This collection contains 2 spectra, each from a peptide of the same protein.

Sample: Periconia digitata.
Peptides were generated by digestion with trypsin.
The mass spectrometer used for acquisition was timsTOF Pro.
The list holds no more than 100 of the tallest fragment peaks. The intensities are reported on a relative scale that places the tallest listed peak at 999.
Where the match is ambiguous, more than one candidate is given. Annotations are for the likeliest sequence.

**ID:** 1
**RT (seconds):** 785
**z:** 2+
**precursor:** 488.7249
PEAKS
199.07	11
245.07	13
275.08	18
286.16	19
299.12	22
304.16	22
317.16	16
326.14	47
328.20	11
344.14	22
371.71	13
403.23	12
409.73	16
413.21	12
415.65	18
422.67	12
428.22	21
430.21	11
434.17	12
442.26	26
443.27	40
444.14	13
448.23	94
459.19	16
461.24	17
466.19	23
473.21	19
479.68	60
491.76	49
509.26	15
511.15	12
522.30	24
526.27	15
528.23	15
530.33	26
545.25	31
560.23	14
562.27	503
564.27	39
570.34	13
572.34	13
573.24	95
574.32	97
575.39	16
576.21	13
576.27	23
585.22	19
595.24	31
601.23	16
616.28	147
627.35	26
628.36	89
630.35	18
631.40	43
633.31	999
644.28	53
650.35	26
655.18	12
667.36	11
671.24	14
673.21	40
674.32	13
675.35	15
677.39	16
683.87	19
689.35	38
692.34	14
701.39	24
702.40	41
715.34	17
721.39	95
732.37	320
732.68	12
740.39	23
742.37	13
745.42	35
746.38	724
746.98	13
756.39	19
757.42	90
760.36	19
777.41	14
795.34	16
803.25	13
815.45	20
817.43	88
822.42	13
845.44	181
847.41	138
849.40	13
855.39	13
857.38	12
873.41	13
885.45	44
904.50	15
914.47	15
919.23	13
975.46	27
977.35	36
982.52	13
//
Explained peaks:
448.23  y3 +C(cam)LR
562.27  y4 +N
633.31  y5 +A
317.16  y5^2
732.37  y6 +V
847.41  y7 +D
245.07  b2 +ED
344.14  b3 +V
545.25  y4-NH3
616.28  y5-NH3
715.34  y6-NH3
326.14  b3-H2O
671.24  b6-H2O
Sequence: EDVANC(cam)LR
P(correct): 0.99

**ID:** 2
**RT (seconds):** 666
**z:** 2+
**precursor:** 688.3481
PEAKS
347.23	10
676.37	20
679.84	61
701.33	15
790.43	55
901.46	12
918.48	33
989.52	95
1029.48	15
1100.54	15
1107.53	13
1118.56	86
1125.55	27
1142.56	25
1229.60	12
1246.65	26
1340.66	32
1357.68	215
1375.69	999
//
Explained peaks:
347.23  y3 +LSK
676.37  y6 +LSE
790.43  y7 +N
918.48  y8 +Q
989.52  y9 +A
1118.56  y10 +E
1246.65  y11 +K
1029.48  b9
1142.56  b10 +L
1229.60  b11 +S
901.46  y8-NH3
1100.54  y10-H2O
1125.55  b10-NH3
679.84  prec-NH3^2
1375.69  prec
Sequence: EKEAQNLSELSK
P(correct): 0.99

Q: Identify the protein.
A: DUF1690-domain-containing protein (PDIGIT_LOCUS12693, A0A9W4UMP8).

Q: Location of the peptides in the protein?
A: EKEAQNLSELSK (64-75), EDVANCLR (150-157).

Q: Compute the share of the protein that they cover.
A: Covered residues: 20/190 (11%).